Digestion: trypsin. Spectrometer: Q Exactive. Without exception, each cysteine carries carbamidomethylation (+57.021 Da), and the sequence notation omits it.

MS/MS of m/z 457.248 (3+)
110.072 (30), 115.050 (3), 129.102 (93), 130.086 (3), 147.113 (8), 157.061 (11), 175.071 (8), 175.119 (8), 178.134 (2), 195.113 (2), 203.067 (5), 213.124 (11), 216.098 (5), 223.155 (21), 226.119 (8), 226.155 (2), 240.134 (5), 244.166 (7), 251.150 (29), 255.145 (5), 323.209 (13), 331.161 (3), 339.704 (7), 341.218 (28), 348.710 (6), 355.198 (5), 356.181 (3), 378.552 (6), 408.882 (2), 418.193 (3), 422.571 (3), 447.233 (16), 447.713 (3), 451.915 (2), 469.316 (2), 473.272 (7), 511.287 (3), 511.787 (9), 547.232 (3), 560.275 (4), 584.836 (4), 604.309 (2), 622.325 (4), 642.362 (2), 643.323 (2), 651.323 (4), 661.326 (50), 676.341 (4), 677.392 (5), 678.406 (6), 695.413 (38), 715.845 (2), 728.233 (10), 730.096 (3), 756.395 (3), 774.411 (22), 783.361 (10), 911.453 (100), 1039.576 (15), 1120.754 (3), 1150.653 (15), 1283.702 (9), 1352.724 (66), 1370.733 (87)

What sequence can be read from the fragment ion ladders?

Precursor m/z 457.248, charge 3+, neutral mass 1368.722 Da.

Reading from the C-terminal end, the y series starts at water plus a proton (19.018):
y1 147.113: +128.095 = K
y2 244.166: +97.053 = P
y3 341.218: +97.052 = P
y4 469.316: +128.098 = K
y6 695.413: +226.097 = a gap that could be E + P
y? 1039.576: +344.163 = a gap of unknown composition
From the end of the y ladder to the whole peptide (MH+): 330.15 = a gap of unknown composition

b-ion series, N-terminus onward, starting at 1.007 (a proton):
b2 203.067: +202.060 = a gap that could be A + M, or D + S
b3 331.161: +128.094 = K
b4 418.193: +87.032 = S
b5 547.232: +129.039 = E

b 547.232 plus y 695.413 differs from the neutral mass plus two protons by 128.09 = K

From these steps alone: <gap 202.060>KSEK<gap 226.097>KPPK.

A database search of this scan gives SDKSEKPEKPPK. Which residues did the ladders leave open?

SD weighs 202.059, for the gap of 202.060.
PE weighs 226.095, for the gap of 226.097.
Calculated mass 1368.725 Da; observed 1368.722 Da.

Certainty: 0.99
Peak assignments: 147.113 is y1+, 244.166 is y2+, 341.218 is y3+, 469.316 is y4+, 695.413 is y6+, 1039.576 is y9+, 203.067 is b2+, 331.161 is b3+, 418.193 is b4+, 547.232 is b5+, 129.102 is y1-H2O+, 130.086 is y1-NH3+, 226.155 is y2-H2O+, 323.209 is y3-H2O+, 677.392 is y6-H2O+, 511.287 is y9-H2O++, 1150.653 is y10-NH3+, 175.071 is a2+